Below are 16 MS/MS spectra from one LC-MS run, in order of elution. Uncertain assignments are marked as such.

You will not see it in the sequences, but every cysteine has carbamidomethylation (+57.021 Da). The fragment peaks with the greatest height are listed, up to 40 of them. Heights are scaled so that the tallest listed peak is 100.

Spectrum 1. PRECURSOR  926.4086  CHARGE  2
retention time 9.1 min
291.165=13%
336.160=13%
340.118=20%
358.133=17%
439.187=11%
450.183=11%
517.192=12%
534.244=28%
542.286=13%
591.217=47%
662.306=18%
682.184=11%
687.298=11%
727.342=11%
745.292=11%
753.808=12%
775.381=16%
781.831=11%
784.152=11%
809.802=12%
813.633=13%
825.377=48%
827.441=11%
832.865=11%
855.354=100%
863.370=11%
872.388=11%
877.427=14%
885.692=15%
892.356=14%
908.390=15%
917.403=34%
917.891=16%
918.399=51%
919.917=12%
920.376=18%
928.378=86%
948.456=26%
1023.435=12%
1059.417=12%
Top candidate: SDHHNWQATLQNESGK
Match probability: 0.70
Alternative assignments: nothing close
Labelled peaks: 291.165 = y3 | 340.118 = b3 | 534.244 = y5 | 591.217 = b5 | 662.306 = y6 | 775.381 = y7 | 825.377 = y14++ | 917.403 = prec-H2O++ | 917.891 = prec-NH3++ | 1059.417 = b9-H2O

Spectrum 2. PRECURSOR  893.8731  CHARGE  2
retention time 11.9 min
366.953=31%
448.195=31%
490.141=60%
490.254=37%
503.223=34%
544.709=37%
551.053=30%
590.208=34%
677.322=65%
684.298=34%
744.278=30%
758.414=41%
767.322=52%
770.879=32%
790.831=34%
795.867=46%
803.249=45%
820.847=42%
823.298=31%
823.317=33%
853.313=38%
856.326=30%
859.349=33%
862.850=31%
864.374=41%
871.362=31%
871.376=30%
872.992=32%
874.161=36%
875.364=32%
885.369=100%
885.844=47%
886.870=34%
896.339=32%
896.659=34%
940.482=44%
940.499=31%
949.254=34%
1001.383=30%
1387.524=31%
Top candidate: none found

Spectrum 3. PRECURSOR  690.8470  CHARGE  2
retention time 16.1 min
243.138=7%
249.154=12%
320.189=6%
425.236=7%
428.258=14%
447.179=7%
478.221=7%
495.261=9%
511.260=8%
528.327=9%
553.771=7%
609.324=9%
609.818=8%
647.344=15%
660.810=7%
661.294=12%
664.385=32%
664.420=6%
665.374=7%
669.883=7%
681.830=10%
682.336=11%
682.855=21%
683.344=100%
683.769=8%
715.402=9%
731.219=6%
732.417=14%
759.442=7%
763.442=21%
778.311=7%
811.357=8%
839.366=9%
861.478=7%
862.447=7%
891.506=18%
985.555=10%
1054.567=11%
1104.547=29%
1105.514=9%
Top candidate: YIDQEELNKTK
Match probability: 0.99
Alternative assignments: nothing close
Labelled peaks: 249.154 = a2 | 495.261 = y8++ | 609.324 = y10++ | 681.830 = prec-H2O++ | 682.336 = prec-NH3++ | 715.402 = y6-NH3 | 732.417 = y6 | 778.311 = b6 | 861.478 = y7 | 1104.547 = y9

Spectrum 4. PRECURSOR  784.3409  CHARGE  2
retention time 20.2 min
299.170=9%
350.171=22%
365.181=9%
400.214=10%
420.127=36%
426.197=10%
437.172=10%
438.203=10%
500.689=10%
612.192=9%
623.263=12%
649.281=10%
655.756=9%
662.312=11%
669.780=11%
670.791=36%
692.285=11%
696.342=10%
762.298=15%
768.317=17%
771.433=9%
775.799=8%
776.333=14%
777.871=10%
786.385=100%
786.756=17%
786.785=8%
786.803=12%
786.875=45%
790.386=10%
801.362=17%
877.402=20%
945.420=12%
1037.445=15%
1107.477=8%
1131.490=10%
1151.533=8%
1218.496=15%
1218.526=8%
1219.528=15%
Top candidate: THSTSSSLGSGESPFS
Match probability: 0.40
Alternative assignments: THSTSSSIGSGESPFS (prob. 0.40)
The sequence fits with Ile and with Leu.
Labelled peaks for the leading candidate: 350.171 = y3 | 623.263 = y6 | 649.281 = b14-H2O++ | 692.285 = y7-H2O | 801.362 = b8 | 945.420 = b10 | 1131.490 = b12 | 1218.526 = b13

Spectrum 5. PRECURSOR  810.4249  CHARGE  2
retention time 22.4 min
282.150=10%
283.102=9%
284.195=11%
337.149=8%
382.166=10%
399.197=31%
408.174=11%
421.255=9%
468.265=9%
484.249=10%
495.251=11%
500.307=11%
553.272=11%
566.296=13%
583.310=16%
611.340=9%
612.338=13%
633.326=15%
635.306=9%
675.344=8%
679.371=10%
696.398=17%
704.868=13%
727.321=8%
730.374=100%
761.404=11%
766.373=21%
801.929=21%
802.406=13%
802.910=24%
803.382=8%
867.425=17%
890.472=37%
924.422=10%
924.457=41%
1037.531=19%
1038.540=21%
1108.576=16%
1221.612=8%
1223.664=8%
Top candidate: VNGGAIALGHPLGGSGSR
Match probability: 0.90
Alternative assignments: nothing close
Peptide ends: one end was not made by the enzyme
Labelled peaks: 382.166 = b5-NH3 | 399.197 = b5 | 495.251 = b6-NH3 | 566.296 = b7-NH3 | 583.310 = b7 | 611.340 = y13++ | 633.326 = y7 | 679.371 = b8-NH3 | 696.398 = b8 | 730.374 = y8 | 801.929 = prec-NH3++ | 867.425 = y9 | 890.472 = b10 | 924.457 = y10 | 1037.531 = y11 | 1038.540 = y11 13C | 1108.576 = y12

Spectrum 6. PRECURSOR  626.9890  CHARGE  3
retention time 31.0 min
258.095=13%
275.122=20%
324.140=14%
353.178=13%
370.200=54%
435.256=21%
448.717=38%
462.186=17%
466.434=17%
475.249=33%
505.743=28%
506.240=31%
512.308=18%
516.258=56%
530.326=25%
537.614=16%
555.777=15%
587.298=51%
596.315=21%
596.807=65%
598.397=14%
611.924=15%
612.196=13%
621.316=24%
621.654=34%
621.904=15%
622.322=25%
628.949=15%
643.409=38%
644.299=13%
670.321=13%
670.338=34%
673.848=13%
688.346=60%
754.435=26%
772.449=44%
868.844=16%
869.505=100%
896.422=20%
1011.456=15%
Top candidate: HHLGAATPE[Dehydrated]NPEIELLR
Match probability: 0.85
Alternative assignments: nothing close
Labelled peaks: 275.122 = b2 | 370.200 = b3-H2O | 435.256 = y7++ | 448.717 = b9++ | 505.743 = b10++ | 506.240 = b10++ 13C | 512.308 = y4-H2O | 516.258 = b5 | 530.326 = y4 | 587.298 = b6 | 596.315 = y10++ | 621.316 = prec-NH3+++ | 621.654 = prec-NH3+++ 13C | 643.409 = y5 | 670.338 = b7-H2O | 673.848 = y12-NH3++ | 688.346 = b7 | 754.435 = y6-H2O | 772.449 = y6 | 869.505 = y7 | 896.422 = b9

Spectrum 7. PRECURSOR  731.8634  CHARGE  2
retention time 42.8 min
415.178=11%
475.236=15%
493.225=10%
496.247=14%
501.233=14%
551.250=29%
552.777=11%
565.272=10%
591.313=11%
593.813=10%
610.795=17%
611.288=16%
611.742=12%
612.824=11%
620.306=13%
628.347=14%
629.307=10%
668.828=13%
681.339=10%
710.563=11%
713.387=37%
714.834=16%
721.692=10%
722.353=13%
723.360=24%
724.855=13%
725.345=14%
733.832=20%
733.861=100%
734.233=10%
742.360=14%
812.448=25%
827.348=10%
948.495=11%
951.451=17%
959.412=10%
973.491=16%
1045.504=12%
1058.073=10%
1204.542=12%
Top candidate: KQNAADIMEAMLK
Match probability: 0.55
Alternative assignments: nothing close
Labelled peaks: 496.247 = b5-NH3 | 501.233 = b9++ | 591.313 = y5 | 611.288 = b6-NH3 | 722.353 = y6 | 723.360 = prec-NH3++

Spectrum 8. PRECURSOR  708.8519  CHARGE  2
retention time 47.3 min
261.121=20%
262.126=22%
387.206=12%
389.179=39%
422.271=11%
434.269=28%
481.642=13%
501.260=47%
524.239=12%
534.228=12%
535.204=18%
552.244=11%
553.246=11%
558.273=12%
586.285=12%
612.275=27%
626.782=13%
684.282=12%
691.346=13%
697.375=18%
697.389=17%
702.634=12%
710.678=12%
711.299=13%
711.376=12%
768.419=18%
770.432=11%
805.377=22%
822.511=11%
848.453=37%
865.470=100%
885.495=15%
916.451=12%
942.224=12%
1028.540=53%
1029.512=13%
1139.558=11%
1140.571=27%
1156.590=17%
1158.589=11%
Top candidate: PYQYPALT[Dehydrated]PEQK
Match probability: 0.85
Alternative assignments: nothing close
Labelled peaks: 261.121 = b2 | 389.179 = b3 | 501.260 = y4 | 534.228 = b4-H2O | 552.244 = b4 | 697.389 = y6 | 768.419 = y7 | 848.453 = y8-NH3 | 865.470 = y8 | 916.451 = b8 | 1028.540 = y9 | 1139.558 = y10-NH3 | 1156.590 = y10

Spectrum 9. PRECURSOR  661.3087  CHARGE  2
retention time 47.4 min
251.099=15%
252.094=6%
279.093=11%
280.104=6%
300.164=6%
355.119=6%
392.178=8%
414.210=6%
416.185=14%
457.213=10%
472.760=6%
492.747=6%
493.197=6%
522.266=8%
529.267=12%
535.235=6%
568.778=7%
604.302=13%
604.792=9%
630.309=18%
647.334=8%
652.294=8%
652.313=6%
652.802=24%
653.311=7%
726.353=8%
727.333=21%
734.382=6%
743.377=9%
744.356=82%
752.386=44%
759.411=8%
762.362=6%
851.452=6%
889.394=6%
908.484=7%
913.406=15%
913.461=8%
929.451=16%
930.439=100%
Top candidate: DYIWNTLN[Ammonia-loss]SGR
Match probability: 0.70
Alternative assignments: nothing close
Labelled peaks: 251.099 = a2 | 279.093 = b2 | 392.178 = b3 | 414.210 = int IWN | 416.185 = y4 | 457.213 = y8-NH3++ | 522.266 = y9++ | 529.267 = y5 | 630.309 = y6 | 652.313 = prec-H2O++ | 652.802 = prec-NH3++ | 726.353 = y7-H2O | 727.333 = y7-NH3 | 744.356 = y7 | 889.394 = b7-NH3 | 913.406 = y8-NH3 | 930.439 = y8

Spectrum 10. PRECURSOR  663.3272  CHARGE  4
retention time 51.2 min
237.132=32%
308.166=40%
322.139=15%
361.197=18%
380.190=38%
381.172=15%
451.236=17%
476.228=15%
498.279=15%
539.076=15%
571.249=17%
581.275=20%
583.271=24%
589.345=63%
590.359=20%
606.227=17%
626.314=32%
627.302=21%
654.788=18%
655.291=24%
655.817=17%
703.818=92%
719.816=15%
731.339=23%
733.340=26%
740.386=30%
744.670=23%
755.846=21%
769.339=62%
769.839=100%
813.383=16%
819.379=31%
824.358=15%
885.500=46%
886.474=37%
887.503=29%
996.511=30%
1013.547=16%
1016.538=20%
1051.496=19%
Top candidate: VHAIQCDVRDPDMVQN[Ammonia-loss]TVSELIK
Match probability: 0.35
Alternative assignments: nothing close
Labelled peaks: 237.132 = b2 | 308.166 = b3 | 571.249 = int PDMVQ | 589.345 = y5 | 703.818 = b12++ | 769.339 = b13++ | 769.839 = b13++ 13C | 824.358 = b7 | 886.474 = y8 | 996.511 = y9-H2O | 1051.496 = y18++

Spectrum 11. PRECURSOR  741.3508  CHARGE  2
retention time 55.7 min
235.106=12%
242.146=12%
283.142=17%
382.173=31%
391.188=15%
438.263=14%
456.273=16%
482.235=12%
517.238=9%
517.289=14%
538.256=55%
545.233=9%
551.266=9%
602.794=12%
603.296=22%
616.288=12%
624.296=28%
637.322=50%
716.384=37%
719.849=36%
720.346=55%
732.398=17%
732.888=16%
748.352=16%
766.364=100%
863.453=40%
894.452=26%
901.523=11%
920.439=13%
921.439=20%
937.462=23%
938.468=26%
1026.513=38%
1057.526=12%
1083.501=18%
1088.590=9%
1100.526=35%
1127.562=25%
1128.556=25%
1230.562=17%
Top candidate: SFFYK[Carbamyl]EVFESR
Match probability: 0.90
Alternative assignments: nothing close
Labelled peaks: 235.106 = b2 | 382.173 = b3 | 391.188 = y3 | 482.235 = int FYK[Carbamyl] | 517.238 = a4 | 538.256 = y4 | 545.233 = b4 | 624.296 = y9++ | 637.322 = y5 | 748.352 = y6-H2O | 766.364 = y6 | 920.439 = y7-NH3 | 937.462 = y7 | 938.468 = y7 13C | 1083.501 = y8-NH3 | 1100.526 = y8 | 1230.562 = y9-NH3

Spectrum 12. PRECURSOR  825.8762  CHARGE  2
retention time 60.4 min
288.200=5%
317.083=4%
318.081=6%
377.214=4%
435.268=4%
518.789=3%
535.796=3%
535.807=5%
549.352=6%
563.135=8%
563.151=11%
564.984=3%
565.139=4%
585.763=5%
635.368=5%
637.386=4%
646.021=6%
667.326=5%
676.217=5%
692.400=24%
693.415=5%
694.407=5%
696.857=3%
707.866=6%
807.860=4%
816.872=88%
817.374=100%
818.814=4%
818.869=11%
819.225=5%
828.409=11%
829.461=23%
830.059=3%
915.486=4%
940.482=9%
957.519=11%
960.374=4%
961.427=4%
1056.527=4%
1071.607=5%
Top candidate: GEM[Oxidation]MDLQHGSLFLR selected as M+1
Match probability: 0.20
Alternative assignments: GEMM[Oxidation]DLQ[Deamidated]HGSLFLR (prob. 0.05)
Labelled peaks for the leading candidate: 288.200 = y2 | 435.268 = y3 | 535.807 = y9++ | 692.400 = y6 | 816.872 = prec-NH3++ | 817.374 = prec-NH3++ 13C | 829.461 = y7 | 957.519 = y8

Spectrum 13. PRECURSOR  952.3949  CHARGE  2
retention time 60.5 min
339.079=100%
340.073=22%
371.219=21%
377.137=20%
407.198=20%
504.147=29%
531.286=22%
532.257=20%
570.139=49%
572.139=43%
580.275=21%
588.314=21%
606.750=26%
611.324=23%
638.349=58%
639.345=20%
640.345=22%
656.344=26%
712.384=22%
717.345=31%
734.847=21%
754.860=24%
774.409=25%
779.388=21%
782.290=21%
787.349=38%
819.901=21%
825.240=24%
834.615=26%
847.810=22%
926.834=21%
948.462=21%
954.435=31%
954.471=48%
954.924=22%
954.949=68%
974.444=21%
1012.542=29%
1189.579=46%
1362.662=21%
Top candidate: EKLDGLYECILCACC
Match probability: 0.60
Alternative assignments: nothing close
Labelled peaks: 339.079 = y2 | 570.139 = y4 | 638.349 = b6-H2O | 639.345 = b6-NH3 | 948.462 = b8

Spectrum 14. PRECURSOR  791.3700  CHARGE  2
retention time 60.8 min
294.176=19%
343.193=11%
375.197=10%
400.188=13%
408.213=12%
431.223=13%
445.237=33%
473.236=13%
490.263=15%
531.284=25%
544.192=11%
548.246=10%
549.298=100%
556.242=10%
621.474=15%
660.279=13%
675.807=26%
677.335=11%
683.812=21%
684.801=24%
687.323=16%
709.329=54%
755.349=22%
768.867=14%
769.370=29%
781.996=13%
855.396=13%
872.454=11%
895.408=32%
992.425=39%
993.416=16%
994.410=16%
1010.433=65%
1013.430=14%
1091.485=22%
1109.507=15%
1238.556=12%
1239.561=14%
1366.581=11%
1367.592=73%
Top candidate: unknown

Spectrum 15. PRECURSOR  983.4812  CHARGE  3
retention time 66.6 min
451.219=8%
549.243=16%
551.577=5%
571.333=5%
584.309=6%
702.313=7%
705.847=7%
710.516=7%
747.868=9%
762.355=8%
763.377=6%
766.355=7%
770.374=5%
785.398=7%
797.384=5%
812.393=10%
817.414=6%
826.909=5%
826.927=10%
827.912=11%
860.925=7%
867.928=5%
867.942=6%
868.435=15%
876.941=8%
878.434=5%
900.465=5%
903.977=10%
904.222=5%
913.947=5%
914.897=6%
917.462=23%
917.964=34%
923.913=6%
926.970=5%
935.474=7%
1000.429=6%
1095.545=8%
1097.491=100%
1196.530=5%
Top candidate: ETAEAFLGHPVTNAVITVPAYFNDSQR selected as M+1
Match probability: 0.20
Alternative assignments: ETAEAFLGHPVTN[Deamidated]AVITVPAYFNDSQR (prob. 0.05)
Either deamidation, or the instrument picked a heavier isotope.
Labelled peaks for the leading candidate: 549.243 = y9++ | 705.847 = y12++ | 762.355 = b7 | 766.355 = y6 | 817.414 = b16-NH3++ | 867.942 = b17-NH3++ | 917.462 = b18-NH3++ | 917.964 = b18-NH3++ 13C | 1000.429 = y8 | 1097.491 = y9

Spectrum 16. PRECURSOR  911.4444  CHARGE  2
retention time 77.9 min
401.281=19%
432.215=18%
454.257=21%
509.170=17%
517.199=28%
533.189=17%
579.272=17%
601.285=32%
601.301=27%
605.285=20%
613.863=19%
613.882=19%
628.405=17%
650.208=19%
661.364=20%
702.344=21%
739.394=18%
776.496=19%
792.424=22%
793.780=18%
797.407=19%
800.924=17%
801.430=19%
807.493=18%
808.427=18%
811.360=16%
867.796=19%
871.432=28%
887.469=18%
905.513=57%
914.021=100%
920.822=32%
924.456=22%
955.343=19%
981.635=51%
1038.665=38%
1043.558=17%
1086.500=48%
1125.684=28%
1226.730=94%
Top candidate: SLGTTYIYDFPEIFR
Match probability: 0.60
Alternative assignments: nothing close
Labelled peaks: 605.285 = b6-H2O | 661.364 = y5 | 808.427 = y6

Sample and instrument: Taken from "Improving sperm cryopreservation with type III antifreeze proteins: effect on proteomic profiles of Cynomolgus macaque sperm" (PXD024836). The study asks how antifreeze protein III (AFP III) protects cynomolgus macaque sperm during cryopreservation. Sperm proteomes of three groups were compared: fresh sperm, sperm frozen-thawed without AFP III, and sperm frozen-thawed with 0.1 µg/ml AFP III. The sample: organism: Macaca fascicularis; material: sperm. Cleavage enzyme: trypsin. The spectra were recorded on timsTOF Pro.